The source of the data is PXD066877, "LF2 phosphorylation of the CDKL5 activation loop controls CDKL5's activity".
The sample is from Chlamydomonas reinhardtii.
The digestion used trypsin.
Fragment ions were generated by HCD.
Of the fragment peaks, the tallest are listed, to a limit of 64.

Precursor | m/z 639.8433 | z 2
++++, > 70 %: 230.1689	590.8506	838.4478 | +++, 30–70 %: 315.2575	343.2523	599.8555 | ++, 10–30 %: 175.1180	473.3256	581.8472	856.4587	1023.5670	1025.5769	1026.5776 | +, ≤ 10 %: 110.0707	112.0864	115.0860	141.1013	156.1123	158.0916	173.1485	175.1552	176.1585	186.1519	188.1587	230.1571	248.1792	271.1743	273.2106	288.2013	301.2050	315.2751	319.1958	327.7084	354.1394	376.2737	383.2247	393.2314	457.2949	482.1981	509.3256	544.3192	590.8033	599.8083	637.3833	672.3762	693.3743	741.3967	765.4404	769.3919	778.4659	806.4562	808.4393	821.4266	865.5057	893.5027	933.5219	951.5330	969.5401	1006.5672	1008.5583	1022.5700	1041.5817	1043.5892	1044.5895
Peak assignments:
175.1180  y1
288.2013  y2
544.3192  y4
672.3762  y5
343.2523  b1
158.0916  y1-NH3
271.1743  y2-NH3
741.3967  y6-H3PO4
838.4478  y7-H3PO4
509.3256  b3-H3PO4
637.3833  b4-H3PO4
765.4404  b5-H3PO4
893.5027  b6-H3PO4
315.2575  a1
590.8506  precursor-H3PO4^2
112.0864  immonium R-NH3
230.1689  intact tag
Best hit: (+229.16)-LPS(+79.97)QQQLR (prob. 0.99)
Mods: a TMT 6/10/11-plex tag on the N-terminus and phosphorylation on S3
Calculated monoisotopic mass: 1277.6696 Da
Precursor mass error: +1.9 ppm
Matched intensity: 60%
Cleavages seen: 5 of 7
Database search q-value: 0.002
Species: Chlamydomonas reinhardtii
Neutral mass: 1277.672 Da
Stretches of unproven order: P2-S3